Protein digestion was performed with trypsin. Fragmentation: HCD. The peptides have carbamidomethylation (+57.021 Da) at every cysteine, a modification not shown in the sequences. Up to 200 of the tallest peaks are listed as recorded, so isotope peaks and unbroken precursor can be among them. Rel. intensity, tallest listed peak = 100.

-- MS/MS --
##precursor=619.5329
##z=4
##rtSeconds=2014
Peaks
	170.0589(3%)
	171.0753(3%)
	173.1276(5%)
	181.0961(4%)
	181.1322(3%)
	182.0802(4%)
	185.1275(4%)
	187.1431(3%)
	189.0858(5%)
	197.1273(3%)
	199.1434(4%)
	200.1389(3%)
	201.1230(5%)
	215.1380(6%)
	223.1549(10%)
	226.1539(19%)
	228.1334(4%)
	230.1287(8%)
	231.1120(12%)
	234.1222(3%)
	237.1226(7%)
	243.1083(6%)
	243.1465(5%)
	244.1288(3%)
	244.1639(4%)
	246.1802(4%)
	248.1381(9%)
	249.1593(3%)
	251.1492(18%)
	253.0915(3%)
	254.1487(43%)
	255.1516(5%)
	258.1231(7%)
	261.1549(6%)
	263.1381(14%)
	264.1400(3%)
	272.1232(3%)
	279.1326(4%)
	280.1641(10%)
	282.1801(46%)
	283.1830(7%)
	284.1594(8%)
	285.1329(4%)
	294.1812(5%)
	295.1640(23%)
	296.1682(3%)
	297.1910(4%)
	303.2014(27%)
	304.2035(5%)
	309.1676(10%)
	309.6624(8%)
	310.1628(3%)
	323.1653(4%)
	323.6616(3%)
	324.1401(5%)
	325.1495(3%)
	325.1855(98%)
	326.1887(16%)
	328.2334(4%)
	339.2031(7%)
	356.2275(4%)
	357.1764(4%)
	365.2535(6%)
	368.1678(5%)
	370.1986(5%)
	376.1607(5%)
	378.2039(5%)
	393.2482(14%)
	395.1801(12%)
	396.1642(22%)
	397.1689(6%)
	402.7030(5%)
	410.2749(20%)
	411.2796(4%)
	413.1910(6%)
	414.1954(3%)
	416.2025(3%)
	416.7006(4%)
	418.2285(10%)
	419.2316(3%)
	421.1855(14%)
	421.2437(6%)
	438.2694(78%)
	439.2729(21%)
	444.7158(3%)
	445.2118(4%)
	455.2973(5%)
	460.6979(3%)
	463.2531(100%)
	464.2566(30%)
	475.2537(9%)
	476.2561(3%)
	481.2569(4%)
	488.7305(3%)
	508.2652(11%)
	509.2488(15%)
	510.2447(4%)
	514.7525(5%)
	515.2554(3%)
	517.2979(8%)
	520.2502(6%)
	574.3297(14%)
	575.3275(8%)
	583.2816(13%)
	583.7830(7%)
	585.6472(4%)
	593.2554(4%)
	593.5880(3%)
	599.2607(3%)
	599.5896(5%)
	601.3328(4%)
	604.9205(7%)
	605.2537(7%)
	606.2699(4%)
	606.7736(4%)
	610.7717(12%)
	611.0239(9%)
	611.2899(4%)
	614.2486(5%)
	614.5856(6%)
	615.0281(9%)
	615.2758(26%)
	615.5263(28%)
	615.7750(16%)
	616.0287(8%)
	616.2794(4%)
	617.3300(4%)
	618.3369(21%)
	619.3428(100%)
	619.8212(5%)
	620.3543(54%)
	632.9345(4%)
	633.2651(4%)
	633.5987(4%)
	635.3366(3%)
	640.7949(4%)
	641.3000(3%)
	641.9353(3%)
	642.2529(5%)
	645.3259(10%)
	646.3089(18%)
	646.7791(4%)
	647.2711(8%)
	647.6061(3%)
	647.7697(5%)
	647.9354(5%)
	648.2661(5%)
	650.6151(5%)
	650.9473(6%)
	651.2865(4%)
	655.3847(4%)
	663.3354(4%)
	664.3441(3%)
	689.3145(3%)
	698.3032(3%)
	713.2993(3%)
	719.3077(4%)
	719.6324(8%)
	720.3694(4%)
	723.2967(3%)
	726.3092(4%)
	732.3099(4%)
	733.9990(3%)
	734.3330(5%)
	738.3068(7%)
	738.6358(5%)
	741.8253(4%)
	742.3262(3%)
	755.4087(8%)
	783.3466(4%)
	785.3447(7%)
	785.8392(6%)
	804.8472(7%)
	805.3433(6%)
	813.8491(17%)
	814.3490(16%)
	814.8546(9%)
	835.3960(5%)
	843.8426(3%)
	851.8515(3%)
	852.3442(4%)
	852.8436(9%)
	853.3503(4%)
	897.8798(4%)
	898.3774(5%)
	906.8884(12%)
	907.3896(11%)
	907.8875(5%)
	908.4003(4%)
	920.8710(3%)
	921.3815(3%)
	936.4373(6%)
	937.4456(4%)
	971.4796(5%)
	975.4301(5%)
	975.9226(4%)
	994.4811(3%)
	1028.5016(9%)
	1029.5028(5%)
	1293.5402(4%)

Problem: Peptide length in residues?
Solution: Number of residues: 22.

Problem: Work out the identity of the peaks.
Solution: 246.1802 -> y2 | 248.1381 -> a2 | 258.1231 -> b2-H2O | 272.1232 -> internal VDG | 303.2014 -> y3 | 304.2035 -> y3 isotope | 323.1653 -> b5-H2O(2+) | 323.6616 -> b5-NH3(2+) | 378.2039 -> y7(2+) | 395.1801 -> b3-H2O | 396.1642 -> b3-NH3 | 397.1689 -> b3-NH3 isotope | 413.1910 -> b3 | 414.1954 -> b3 isotope | 416.2025 -> b6-H2O(2+) | 416.7006 -> b6-NH3(2+) | 418.2285 -> y4 | 419.2316 -> y4 isotope | 444.7158 -> b7-H2O(2+) | 445.2118 -> b7-NH3(2+) | 488.7305 -> b8-NH3(2+) | 508.2652 -> b4-H2O | 509.2488 -> b4-NH3 | 514.7525 -> y10(2+) | 515.2554 -> y10(2+) isotope | 517.2979 -> y5 | 583.2816 -> y11(2+) | 583.7830 -> y11(2+) isotope | 604.9205 -> y17(3+) | 605.2537 -> y17(3+) isotope | 615.0281 -> prec-H2O(4+) | 615.2758 -> prec-NH3(4+) | 615.5263 -> prec-NH3(4+) isotope | 615.7750 -> prec-NH3(4+) 2nd isotope | 616.0287 -> prec-NH3(4+) 3rd isotope | 635.3366 -> a5 | 640.7949 -> y12(2+) | 641.3000 -> y12(2+) isotope | 645.3259 -> b5-H2O | 646.3089 -> b5-NH3 | 646.7791 -> b11-H2O(2+) | 647.2711 -> b11-NH3(2+) | 647.7697 -> b11-NH3(2+) isotope | 648.2661 -> b11-NH3(2+) 2nd isotope | 650.6151 -> y18(3+) | 650.9473 -> y18(3+) isotope | 651.2865 -> y18(3+) 2nd isotope | 663.3354 -> b5 | 664.3441 -> b5 isotope | 698.3032 -> y13(2+) | 733.9990 -> y20(3+) | 734.3330 -> y20(3+) isotope | 741.8253 -> y14(2+) | 742.3262 -> y14(2+) isotope | 755.4087 -> y7 | 785.3447 -> y15(2+) | 785.8392 -> y15(2+) isotope | 804.8472 -> y16-H2O(2+) | 805.3433 -> y16-H2O(2+) isotope | 813.8491 -> y16(2+) | 814.3490 -> y16(2+) isotope | 814.8546 -> y16(2+) 2nd isotope | 851.8515 -> b15-H2O(2+) | 852.3442 -> b15-NH3(2+) | 852.8436 -> b15-NH3(2+) isotope | 853.3503 -> b15-NH3(2+) 2nd isotope | 897.8798 -> y17-H2O(2+) | 898.3774 -> y17-NH3(2+) | 906.8884 -> y17(2+) | 907.3896 -> y17(2+) isotope | 907.8875 -> y17(2+) 2nd isotope | 920.8710 -> b16-NH3(2+) | 971.4796 -> y9 | 975.4301 -> y18(2+) | 1028.5016 -> y10 | 1029.5028 -> y10 isotope | 1293.5402 -> b11-NH3

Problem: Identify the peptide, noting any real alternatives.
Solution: QFHLHWGSSDDHGSEHTVDGVK (99%)